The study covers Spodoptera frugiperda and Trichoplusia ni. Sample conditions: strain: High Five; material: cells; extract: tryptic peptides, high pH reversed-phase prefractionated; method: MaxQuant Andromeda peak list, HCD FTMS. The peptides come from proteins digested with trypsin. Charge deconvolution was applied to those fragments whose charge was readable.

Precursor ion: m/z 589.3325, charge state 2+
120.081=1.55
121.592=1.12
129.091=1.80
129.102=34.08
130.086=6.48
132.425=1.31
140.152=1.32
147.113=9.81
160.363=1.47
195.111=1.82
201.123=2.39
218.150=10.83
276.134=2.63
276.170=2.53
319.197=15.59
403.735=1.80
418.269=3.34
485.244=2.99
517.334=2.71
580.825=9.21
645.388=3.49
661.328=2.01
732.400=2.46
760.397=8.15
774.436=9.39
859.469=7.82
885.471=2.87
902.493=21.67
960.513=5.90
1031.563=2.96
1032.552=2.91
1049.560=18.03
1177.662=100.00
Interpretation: KFQEQVVTAK
Confidence in the match: very high, 99%
Close rivals: -
Modified residues: none
Formula: C53H88N14O16
Mass error: +0.1 ppm
Intensity explained: 94%
Cleavages seen: 9 of 9
Source protein: non-specific serine/threonine protein kinase (LOC113501182, A0A7E5WCZ5)
Assigned peaks:
120.081=1.55 (immonium F)
121.592=1.12 (none)
129.091=1.80 (none)
129.102=34.08 (y(1)-H2O)
130.086=6.48 (y(1)-NH3)
132.425=1.31 (none)
140.152=1.32 (none)
147.113=9.81 (y(1))
160.363=1.47 (none)
195.111=1.82 (none)
201.123=2.39 (y(2)-NH3)
218.150=10.83 (y(2))
276.134=2.63 (int. FQ)
276.170=2.53 (b(2))
319.197=15.59 (y(3))
403.735=1.80 (none)
418.269=3.34 (y(4))
485.244=2.99 (none)
517.334=2.71 (y(5))
580.825=9.21 (prec-NH3(2+))
645.388=3.49 (y(6))
661.328=2.01 (b(5))
732.400=2.46 (a(6))
760.397=8.15 (b(6))
774.436=9.39 (y(7))
859.469=7.82 (b(7))
885.471=2.87 (y(8)-NH3)
902.493=21.67 (y(8))
960.513=5.90 (b(8))
1031.563=2.96 (none)
1032.552=2.91 (none)
1049.560=18.03 (y(9))
1177.662=100.00 (prec)